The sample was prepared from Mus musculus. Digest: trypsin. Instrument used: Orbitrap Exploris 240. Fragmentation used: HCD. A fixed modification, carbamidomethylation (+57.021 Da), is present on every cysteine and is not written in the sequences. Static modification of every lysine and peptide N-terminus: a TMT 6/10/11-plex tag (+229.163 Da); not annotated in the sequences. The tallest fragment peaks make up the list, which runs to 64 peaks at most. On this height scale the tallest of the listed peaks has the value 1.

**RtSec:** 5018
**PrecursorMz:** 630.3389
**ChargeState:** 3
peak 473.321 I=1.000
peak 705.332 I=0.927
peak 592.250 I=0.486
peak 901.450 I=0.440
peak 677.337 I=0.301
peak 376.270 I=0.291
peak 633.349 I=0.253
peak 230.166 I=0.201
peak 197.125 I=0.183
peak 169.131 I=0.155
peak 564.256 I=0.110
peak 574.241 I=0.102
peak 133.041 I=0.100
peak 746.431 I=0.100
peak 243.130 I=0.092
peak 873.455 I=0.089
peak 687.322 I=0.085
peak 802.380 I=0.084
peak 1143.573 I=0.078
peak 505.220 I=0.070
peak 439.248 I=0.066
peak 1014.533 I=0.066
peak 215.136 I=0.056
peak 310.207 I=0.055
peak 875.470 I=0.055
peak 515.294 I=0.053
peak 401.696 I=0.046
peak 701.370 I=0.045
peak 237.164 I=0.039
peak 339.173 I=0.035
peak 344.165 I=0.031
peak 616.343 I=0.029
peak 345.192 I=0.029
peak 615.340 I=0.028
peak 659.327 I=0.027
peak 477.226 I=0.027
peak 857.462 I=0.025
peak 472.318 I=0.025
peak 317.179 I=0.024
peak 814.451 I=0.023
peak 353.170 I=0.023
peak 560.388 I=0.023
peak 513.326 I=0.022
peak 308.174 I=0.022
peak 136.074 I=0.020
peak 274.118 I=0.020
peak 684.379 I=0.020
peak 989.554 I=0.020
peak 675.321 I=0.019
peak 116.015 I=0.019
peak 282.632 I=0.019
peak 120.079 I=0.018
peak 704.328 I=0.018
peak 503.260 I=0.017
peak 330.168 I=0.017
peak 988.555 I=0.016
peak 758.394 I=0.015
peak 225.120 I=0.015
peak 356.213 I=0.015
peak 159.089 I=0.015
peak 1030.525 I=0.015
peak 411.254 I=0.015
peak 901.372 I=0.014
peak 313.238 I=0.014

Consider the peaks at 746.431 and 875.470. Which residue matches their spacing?
The gap equals 129.039 and corresponds to glutamate (E), which has a residue mass of 129.043.

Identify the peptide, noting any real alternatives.
DCSIPVIELCPK (very high)

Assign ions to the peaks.
| m/z | ion |
|---|---|
| 133.041 | imm. C(cam) |
| 169.131 | int PV-CO |
| 197.125 | int PV |
| 215.136 | int IE-CO |
| 225.120 | int IE-H2O |
| 230.166 | cleaved tag |
| 237.164 | y2++ |
| 243.130 | int IE |
| 274.118 | int LC |
| 310.207 | int IPV |
| 317.179 | y3++ |
| 345.192 | b1+ |
| 356.213 | int IEL |
| 376.270 | y1+ |
| 439.248 | int PVIE |
| 473.321 | y2+ |
| 477.226 | a2+ |
| 505.220 | b2+ |
| 564.256 | a3+ |
| 574.241 | b3-H2O+ |
| 592.250 | b3+ |
| 615.340 | y3-H2O+ |
| 633.349 | y3+ |
| 677.337 | a4+ |
| 684.379 | y10-NH3++ |
| 687.322 | b4-H2O+ |
| 705.332 | b4+ |
| 746.431 | y4+ |
| 802.380 | b5+ |
| 857.462 | y5-H2O+ |
| 873.455 | a6+ |
| 875.470 | y5+ |
| 901.450 | b6+ |
| 988.555 | y6+ |
| 989.554 | y6+ 13C |
| 1014.533 | b7+ |
| 1143.573 | b8+ |

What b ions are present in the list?
b1, b2, b3, b4, b5, b6, b7 and b8.

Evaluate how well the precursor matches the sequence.
The theoretical m/z is 630.3474, which gives an error of -13.5 ppm.

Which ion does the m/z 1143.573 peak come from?
The ion b8+ accounts for m/z 1143.573: the first 8 residues (DCSIPVIE), charge 1+.